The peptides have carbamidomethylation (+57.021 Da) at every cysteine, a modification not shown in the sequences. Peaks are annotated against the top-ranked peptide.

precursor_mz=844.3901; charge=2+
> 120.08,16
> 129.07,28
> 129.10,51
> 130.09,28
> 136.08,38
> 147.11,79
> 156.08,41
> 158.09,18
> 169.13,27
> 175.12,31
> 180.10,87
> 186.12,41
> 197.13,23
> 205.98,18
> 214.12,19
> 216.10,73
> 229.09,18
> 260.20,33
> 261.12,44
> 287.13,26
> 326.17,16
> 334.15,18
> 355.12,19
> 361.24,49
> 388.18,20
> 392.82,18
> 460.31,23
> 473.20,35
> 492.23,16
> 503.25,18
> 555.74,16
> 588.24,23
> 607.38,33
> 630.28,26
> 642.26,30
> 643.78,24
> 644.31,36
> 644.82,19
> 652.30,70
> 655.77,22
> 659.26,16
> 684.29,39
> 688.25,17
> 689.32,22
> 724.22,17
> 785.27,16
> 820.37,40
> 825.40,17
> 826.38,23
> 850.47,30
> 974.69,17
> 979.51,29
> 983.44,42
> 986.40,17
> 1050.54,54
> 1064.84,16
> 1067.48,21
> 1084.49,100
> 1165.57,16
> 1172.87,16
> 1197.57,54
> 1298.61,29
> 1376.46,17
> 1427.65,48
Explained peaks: 136.08 [Y immonium]; 158.09 [y1-NH3]; 175.12 [y1]; 197.13 [b2-CH4SO]; 261.12 [b2]; 326.17 [b3-CH4SO]; 473.20 [b4-H2O]; 492.23 [y8++]; 820.37 [y7]; 983.44 [y8]; 1084.49 [y9]; 1197.57 [y10]; 1298.61 [y11]; 1427.65 [y12]
Sequences that fit: {"LM[Oxidation]ETLTYEQSSVDR": "high"}
Mods: oxidation on M2 | Calculated monoisotopic mass: 1686.7771 Da | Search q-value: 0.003 | Protein: Stalled ribosome sensor GCN1 (GCN1, Q92616) | Order not fixed by the main ion series: L1-M2, E8-D13

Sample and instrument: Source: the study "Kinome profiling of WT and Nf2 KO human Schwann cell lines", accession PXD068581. Sample organism: Homo sapiens. Kinome profiling of an immortalized human Schwann cell line (02.3 2lambda) comparing a control line with three NF2 knockout clones generated by CRISPR-Cas9, to find kinases altered by NF2 loss in schwannoma models. Kinases were enriched by multiplexed inhibitor beads and measured by LC-MS/MS. Sample details: strain: hTERT ipn02.3 2lambda Schwann cell line; material: cultured Schwann cells; genotype: NF2 knockout; clone: NF2 knockout clone 3; medium: DMEM with 10% fetal bovine serum; extract: multiplexed kinase inhibitor bead (MIB) enrichment. Peptides were produced with trypsin as the protease. Tandem mass spectra were obtained on Q Exactive HF by means of HCD fragmentation.